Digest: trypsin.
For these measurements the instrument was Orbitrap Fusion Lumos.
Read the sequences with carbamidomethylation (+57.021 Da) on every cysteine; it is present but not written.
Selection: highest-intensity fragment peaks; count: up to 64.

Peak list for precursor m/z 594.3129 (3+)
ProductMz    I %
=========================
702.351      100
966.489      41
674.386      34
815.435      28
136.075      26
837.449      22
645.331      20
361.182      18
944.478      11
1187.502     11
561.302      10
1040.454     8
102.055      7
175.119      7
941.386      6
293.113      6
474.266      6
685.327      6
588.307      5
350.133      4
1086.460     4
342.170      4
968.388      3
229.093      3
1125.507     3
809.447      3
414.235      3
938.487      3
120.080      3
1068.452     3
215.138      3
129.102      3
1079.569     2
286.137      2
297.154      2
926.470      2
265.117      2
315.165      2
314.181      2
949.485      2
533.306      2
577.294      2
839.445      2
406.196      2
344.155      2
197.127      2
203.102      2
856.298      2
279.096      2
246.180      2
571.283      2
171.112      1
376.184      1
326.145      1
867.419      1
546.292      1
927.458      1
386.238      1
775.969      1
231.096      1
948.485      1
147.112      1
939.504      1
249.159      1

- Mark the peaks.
  y_1 175.119
y_3 361.182
y_4 474.266
y_5 588.307
y_6 645.331
y_7 702.351
y_8 815.435
y_9 944.478
b_3 315.165
b_4 414.235
b_5 561.302
b_6 674.386
b_7 837.449
b_8 966.489
b_9 1079.569
y_3-NH3 344.155
y_5-NH3 571.283
y_7-NH3 685.327
y_9-H2O 926.470
y_9-NH3 927.458
b_3-H2O 297.154
b_8-H2O 948.485
a_4 386.238
a_5 533.306
internal IG 171.112
internal GGN 229.093
internal YE-CO 265.117
internal GEV 286.137
internal YE 293.113
internal EVF 376.184
internal LYE 406.196
imm. E 102.055
imm. F 120.080
imm. Y 136.075

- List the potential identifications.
  KGEVFLYEIGGNIGER (prob. 99%)

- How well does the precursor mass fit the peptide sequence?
  m/z calculated: 594.3125. Resulting error: +0.7 ppm.